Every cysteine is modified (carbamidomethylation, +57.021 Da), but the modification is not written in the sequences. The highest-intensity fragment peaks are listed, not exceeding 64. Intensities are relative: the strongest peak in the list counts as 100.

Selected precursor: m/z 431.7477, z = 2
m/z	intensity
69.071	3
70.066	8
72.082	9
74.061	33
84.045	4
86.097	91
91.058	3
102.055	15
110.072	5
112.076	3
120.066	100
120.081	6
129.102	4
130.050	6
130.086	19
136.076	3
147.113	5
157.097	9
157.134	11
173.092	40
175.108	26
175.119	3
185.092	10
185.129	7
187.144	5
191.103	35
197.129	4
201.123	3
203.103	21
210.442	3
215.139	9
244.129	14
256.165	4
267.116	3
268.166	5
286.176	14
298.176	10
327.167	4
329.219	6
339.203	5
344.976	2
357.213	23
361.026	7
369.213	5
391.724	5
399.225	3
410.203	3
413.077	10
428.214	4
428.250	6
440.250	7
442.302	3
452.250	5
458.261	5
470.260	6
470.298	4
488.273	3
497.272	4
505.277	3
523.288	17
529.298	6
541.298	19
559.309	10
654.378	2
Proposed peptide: TTLTAAIAT - 0.99
Formula: C37H67N9O14
Monoisotopic mass: 861.4807 Da
Precursor error: +0.1 ppm
Protein: Elongation factor Tu (tuf1, Q0K5Z9)
Location: 26-34
Organism: Cupriavidus necator
Precursor neutral mass: 861.481 Da
Specificity: one end was not made by the enzyme
Order not fixed by the main ion series: L3-A5
Fragment annotation:
m/z 74.061: a1
m/z 86.097: Imm-L/I
m/z 102.055: y1-H2O
m/z 120.066: y1
m/z 157.134: int AI-CO
m/z 173.092: y2-H2O
m/z 175.108: a2
m/z 185.092: b2-H2O
m/z 185.129: int AI
m/z 187.144: int TL-CO
m/z 191.103: y2
m/z 197.129: int TL-H2O
m/z 203.103: b2
m/z 215.139: int TL
m/z 244.129: int TAA
m/z 256.165: int AAI
m/z 286.176: y3-H2O
m/z 298.176: b3-H2O
m/z 357.213: y4-H2O
m/z 399.225: b4-H2O
m/z 428.250: y5-H2O
m/z 470.260: b5-H2O
m/z 488.273: b5
m/z 529.298: y6-H2O
m/z 541.298: b6-H2O
m/z 559.309: b6
m/z 654.378: b7-H2O

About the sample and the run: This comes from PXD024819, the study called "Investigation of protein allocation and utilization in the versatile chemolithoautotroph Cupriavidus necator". Sampled organism(s): Cupriavidus necator H16. The sample: strain: H16 (DSM 428); genome: GCA_000009285.2; material: whole cells; setting: chemostat steady state; medium: minimal medium, ammonium limitation (fructose carbon source); dilution rate: 0.25 per hour. The protease used was trypsin. For these measurements the instrument was Q Exactive HF and fragmentation was done by HCD.